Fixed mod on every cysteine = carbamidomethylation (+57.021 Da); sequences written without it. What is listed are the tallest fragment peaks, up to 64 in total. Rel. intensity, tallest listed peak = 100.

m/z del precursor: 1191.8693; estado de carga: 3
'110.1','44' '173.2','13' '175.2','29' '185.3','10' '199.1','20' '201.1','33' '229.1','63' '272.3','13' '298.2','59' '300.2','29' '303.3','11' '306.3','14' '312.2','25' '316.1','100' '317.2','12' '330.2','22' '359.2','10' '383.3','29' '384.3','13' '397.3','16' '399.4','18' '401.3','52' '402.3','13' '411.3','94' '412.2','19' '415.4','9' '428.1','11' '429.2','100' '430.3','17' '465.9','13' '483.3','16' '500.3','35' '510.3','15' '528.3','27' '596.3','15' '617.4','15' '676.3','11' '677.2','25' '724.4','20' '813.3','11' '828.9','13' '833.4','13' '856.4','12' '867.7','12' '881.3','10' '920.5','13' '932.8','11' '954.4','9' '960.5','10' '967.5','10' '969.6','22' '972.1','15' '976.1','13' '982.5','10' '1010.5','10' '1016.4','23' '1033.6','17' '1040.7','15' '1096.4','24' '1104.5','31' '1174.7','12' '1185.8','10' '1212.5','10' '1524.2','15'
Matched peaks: 175.2 [y1 +R], 303.3 [y2 +Q], 677.2 [y5 +QM[Oxidation]V], 920.5 [y7 +NE], 1104.5 [y9 +AL], 976.1 [y16²⁺], 229.1 [b2 +VE], 316.1 [b3 +S], 429.2 [b4 +L], 528.3 [b5 +V], 833.4 [b8 +PAH], 881.3 [b16²⁺], 954.4 [b17²⁺ +F], 298.2 [b3-H2O], 411.3 [b4-H2O], 510.3 [b5-H2O], 201.1 [a2], 401.3 [a4], 500.3 [a5], 1016.4 [y26³⁺ or y8-NH3], 1033.6 [y17²⁺ or y8], 1185.8 [parent-H2O³⁺], 110.1 [Imm-H], 412.2 [b4-H2O 13C], 430.3 [b4 13C]
Possible sequences:
#1 VESLVPAHCEEGSIDHFFENGDALNEQM[Oxidation]VQR	99%
Mods: oxidation on M28
Elemental formula: C151H229N43O54S2
Calculated mass: 3572.5936 Da
Precursor mass error: -2.1 ppm
Matched intensity: 60%
Bond coverage: 13 of 30
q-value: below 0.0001

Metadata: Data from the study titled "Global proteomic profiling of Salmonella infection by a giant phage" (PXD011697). Experimental condition: organism: Salmonella enterica serovar Typhimurium; material: cells; medium: M9CA medium with glucose. Proteins were cut into peptides with trypsin. The mass spectrometer used for acquisition was Orbitrap Fusion Lumos. Fragment tolerance: 0.5 m/z.